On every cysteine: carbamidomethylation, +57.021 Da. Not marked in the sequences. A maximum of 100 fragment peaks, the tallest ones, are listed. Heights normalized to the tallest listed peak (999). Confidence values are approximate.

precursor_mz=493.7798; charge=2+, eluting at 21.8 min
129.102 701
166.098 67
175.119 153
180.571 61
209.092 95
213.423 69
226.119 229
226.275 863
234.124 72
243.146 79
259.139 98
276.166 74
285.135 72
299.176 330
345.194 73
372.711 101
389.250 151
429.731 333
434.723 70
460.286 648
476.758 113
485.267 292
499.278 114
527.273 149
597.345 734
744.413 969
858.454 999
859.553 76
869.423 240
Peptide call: KNFHALTR (prob. 99%)
Mods: none
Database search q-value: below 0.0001
Precursor neutral mass: 985.545 Da
Peak labels: y1 at 175.119 | b2-NH3 at 226.119 | b2 at 243.146 | y2-NH3 at 259.139 | y2 at 276.166 | internal-FH at 285.135 | y5++ at 299.176 | y6++ at 372.711 | y3 at 389.250 | y7++ at 429.731 | y4 at 460.286 | parent-NH3++ at 485.267 | a4 at 499.278 | b4 at 527.273 | y5 at 597.345 | y6 at 744.413 | y7 at 858.454

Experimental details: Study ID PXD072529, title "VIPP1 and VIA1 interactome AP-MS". Organisms in this study: Synechocystis sp. PCC 6803 and Chlamydomonas reinhardtii. The protein sample was treated with trypsin for digestion. Fragmentation by HCD.